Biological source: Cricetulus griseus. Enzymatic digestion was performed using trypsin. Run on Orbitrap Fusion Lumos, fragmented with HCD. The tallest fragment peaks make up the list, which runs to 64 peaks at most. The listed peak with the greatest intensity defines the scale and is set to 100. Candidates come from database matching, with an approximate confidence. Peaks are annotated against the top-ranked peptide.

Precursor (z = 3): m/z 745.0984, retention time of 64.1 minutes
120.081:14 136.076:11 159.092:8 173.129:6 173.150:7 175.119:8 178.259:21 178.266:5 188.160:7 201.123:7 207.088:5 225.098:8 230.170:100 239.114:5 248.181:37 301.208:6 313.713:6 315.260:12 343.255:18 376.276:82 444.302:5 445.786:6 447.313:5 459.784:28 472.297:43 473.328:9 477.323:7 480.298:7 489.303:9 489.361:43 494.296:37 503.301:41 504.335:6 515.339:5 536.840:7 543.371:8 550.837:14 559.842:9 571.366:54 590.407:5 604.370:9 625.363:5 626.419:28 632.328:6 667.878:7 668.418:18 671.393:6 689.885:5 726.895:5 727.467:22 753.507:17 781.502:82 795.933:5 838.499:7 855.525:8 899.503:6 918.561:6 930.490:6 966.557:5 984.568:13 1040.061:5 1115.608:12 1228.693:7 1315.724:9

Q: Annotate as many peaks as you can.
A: 376.276 = y1+ | 489.361 = y2+ | 626.419 = y3+ | 313.713 = y3++ | 727.467 = y4+ | 855.525 = y5+ | 984.568 = y6+ | 1115.608 = y7+ | 1228.693 = y8+ | 1315.724 = y9+ | 726.895 = y10++ | 343.255 = b1+ | 472.297 = b2+ | 571.366 = b3+ | 668.418 = b4+ | 781.502 = b5+ | 918.561 = b6+ | 459.784 = b6++ | 503.301 = b7++ | 559.842 = b8++ | 625.363 = b9++ | 689.885 = b10++ | 838.499 = y5-NH3+ | 966.557 = y6-H2O+ | 494.296 = b7-H2O++ | 550.837 = b8-H2O++ | 315.260 = a1+ | 444.302 = a2+ | 543.371 = a3+ | 753.507 = a5+ | 173.129 = internal SL-CO | 201.123 = internal SL | 207.088 = internal HS-H2O | 225.098 = internal HS | 239.114 = internal TH | 230.170 = intact tag

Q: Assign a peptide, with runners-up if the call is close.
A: [+229.1629]-IEVPLHSLMEQTHLK[+229.1629] 0.99

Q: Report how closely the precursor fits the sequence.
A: m/z calculated: 745.0975. Resulting error: +1.2 ppm.